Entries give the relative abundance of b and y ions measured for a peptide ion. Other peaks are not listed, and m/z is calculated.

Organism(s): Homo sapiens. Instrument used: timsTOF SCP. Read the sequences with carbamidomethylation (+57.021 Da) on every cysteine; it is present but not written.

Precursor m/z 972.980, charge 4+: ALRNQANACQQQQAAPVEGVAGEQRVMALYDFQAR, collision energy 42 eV
327.688	70	b6++
341.230	56	b3
420.228	100	b8++
521.283	67	y4
583.331	37	b5
607.305	76	y10++
628.302	90	b11++
654.368	47	b6
756.360	45	b13++
768.411	54	b7
791.879	74	b14++
827.397	51	b15++
839.448	44	b8
912.457	98	y7
999.479	33	b9
1118.563	30	y20++
1189.600	41	y22++
1253.629	48	y23++
1255.596	33	b11

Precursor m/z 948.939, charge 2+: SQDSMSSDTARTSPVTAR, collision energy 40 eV
331.125	71	b3
347.204	90	y3
418.157	34	b4
446.272	51	y4
543.325	100	y5
630.357	29	y6
731.405	34	y7
838.288	56	b8
939.336	86	b9
1059.591	63	y10

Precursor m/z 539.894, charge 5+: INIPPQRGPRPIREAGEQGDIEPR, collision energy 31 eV
272.172	78	y2
315.166	39	y5++
341.218	49	b3
401.214	71	y3
514.298	61	y4
536.257	82	y10++
613.859	28	b11++
629.325	43	y5
670.401	61	b12++
686.347	100	y6
748.452	7	b13++
814.405	15	y7
848.492	40	b15++
1000.469	15	y9
1034.064	18	b19++

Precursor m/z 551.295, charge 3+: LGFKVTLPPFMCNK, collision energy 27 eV
398.678	57	y6++
421.186	46	y3
446.276	65	b4
447.204	54	y7++
545.345	53	b5
552.227	43	y4
616.349	100	b11++
646.392	28	b6
699.295	27	y5
759.476	41	b7
796.348	56	y6
893.401	46	y7
1006.485	41	y8

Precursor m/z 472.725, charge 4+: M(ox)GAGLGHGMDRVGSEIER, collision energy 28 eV
304.162	40	y2
417.246	83	y3
473.259	69	y8++
503.228	52	b6
530.773	25	y9++
546.288	42	y4
596.293	37	y10++
624.804	100	y11++
628.287	38	b13++
633.320	61	y5
640.287	17	b7
690.342	59	y6
693.333	36	y12++
721.844	63	y13++
789.410	45	y7
806.897	38	y15++

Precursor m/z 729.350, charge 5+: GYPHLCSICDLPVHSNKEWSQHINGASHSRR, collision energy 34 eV
278.159	61	y4++
318.145	37	b3
418.252	100	y3
442.726	69	y8++
455.204	55	b4
464.721	40	b8++
499.268	52	y9++
567.797	24	y10++
568.288	82	b5
602.250	68	b10++
631.827	56	y11++
642.343	8	y5
658.792	64	b11++
675.343	75	y12++
728.318	48	b6
768.382	59	y13++
770.402	24	y7
815.350	44	b7
832.904	78	y14++
928.435	34	b8
953.973	92	y16++
997.489	47	y17++
1134.588	9	y10
1316.576	40	b11

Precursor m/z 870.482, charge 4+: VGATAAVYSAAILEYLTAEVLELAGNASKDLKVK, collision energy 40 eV
400.219	45	b5
471.256	46	b6
570.325	53	b7
622.372	57	y12++
733.388	22	b8
817.514	34	y7
893.009	100	y17++
943.533	23	y18++
962.494	23	b11
1059.616	37	y10
1081.607	43	y20++

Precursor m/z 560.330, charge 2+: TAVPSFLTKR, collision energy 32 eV
272.160	29	b3
369.213	45	b4
404.262	34	y3
517.346	67	y4
664.414	34	y5
751.446	48	y6
848.499	100	y7
947.567	15	y8

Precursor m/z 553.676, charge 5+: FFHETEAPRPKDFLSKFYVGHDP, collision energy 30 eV
344.158	23	y6++
368.156	88	y3
396.172	25	b6++
425.178	82	y4
432.203	52	b3
524.246	77	y5
525.256	36	y9++
561.246	12	b4
581.798	43	y10++
655.332	57	y11++
662.293	44	b5
670.841	100	b11++
687.310	56	y6
728.354	63	b12++
791.336	61	b6

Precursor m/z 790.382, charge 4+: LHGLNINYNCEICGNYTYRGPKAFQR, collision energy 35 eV
251.150	56	b2
308.172	55	b3
373.719	50	y6++
381.716	63	b7++
421.256	20	b4
463.248	45	b8++
521.283	32	y4
535.299	61	b5
561.812	50	y9++
600.285	66	b10++
612.336	44	y10++
648.383	28	b6
649.378	23	y5
664.806	53	b11++
693.867	39	y11++
750.889	34	y12++
762.426	58	b7
779.400	56	y13++
803.452	32	y7
859.415	100	y14++
915.957	50	y15++
925.489	19	b8
980.478	37	y16++
1039.532	6	b9
1060.494	57	y17++
1117.515	39	y18++

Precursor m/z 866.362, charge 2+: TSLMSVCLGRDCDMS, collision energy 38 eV
237.090	41	y2
302.171	100	b3
352.117	34	y3
433.212	99	b4
512.148	34	y4
520.244	19	b5
619.312	51	b6
627.175	30	y5
779.343	16	b7
783.276	31	y6
840.297	70	y7
892.427	40	b8
949.448	43	b9
953.382	51	y8
1113.412	42	y9
1212.481	16	y10
1299.513	18	y11

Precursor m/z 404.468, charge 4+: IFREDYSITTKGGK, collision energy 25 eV
261.156	86	y3
261.160	100	b2
389.251	72	y4
490.298	87	y5
591.346	44	y6
661.330	68	b5
824.394	62	b6